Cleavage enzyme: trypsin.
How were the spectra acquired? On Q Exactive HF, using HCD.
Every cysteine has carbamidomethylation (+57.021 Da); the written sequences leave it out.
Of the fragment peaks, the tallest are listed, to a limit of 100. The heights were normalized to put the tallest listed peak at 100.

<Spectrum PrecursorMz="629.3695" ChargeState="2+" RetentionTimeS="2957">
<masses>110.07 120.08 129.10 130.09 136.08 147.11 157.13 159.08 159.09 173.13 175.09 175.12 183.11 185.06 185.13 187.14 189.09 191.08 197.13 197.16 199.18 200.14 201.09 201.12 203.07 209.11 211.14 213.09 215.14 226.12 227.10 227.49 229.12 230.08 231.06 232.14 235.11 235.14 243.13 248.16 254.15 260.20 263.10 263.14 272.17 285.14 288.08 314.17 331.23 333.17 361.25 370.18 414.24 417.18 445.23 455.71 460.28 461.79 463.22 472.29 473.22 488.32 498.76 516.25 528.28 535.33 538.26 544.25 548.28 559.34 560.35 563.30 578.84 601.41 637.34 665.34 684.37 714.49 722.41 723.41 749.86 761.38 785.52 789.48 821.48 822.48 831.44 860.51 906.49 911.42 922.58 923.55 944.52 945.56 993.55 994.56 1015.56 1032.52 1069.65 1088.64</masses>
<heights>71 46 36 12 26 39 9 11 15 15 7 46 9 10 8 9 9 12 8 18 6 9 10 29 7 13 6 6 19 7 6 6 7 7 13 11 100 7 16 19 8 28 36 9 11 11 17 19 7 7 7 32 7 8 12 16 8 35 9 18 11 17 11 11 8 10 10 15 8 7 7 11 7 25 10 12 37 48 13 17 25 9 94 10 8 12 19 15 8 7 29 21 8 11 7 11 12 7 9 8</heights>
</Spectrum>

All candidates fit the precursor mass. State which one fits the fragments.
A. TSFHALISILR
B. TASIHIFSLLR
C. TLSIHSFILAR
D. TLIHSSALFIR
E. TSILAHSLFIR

Candidate A: TSFHALISILR.

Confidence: 99%
Fragment assignments:
175.12  y1
488.32  y4
601.41  y5
714.49  y6
785.52  y7
922.58  y8
461.79  y8++
1069.65  y9
535.33  y9++
578.84  y10++
189.09  b2
473.22  b4
544.25  b5
516.25  a5
110.07  immonium H
120.08  immonium F